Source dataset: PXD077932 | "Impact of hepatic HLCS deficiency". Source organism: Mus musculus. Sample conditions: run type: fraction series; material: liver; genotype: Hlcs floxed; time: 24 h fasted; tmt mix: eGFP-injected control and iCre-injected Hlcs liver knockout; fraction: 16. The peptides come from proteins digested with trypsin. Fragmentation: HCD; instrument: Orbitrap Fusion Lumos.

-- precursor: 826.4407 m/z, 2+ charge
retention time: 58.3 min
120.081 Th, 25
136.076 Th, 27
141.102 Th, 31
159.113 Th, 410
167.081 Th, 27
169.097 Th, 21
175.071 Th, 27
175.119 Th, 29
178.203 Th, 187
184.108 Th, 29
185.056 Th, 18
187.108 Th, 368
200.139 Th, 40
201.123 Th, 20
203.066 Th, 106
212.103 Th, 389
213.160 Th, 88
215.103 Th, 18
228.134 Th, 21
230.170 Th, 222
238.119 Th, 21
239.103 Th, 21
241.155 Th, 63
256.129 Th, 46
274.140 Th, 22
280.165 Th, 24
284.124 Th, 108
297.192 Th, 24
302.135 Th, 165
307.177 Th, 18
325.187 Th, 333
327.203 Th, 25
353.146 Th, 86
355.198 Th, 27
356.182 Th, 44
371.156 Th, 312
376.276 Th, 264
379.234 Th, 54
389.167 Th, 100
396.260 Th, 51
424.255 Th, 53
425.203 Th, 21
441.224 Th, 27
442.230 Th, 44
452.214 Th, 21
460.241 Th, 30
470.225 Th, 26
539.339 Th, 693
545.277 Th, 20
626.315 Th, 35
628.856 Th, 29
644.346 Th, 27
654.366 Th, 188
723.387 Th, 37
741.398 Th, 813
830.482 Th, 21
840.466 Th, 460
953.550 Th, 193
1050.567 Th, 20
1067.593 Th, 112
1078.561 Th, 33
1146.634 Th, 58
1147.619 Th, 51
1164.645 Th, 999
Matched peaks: 376.276 y1 +K(tmt), 539.339 y2 +Y, 654.366 y3 +D, 741.398 y4 +S, 840.466 y5 +V, 953.550 y6 +L, 1067.593 y7 +N, 1164.645 y8 +P, 187.108 b2 +SV, 302.135 b3 +D, 389.167 b4 +S, 723.387 y4-H2O, 1050.567 y7-NH3, 1146.634 y8-H2O, 1147.619 y8-NH3, 169.097 b2-H2O, 284.124 b3-H2O, 371.156 b4-H2O, 470.225 b5-H2O, 159.113 a2, 274.140 a3, 175.071 int(DS-CO), 184.108 int(PN-CO), 185.056 int(DS-H2O), 200.139 int(NL-CO), 203.066 int(DS), 212.103 int(PN), 213.160 int(LV), 215.103 int(VD), 228.134 int(NL), 325.187 int(PNL), 327.203 int(NLV), 424.255 int(VPNL), 626.315 int(PNLVSD), 136.076 immonium Y, 230.170 cleaved tag
Best hit: SVDSVPNLVSDYK(tmt) (prob. 0.99)
Molecular formula: C70[13C]4H119N16[15N]O25
Precursor mass error: +0.1 ppm
Share of listed intensity explained: 86%
Bonds covered: 11 of 12
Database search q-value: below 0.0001
Taxon: Mus musculus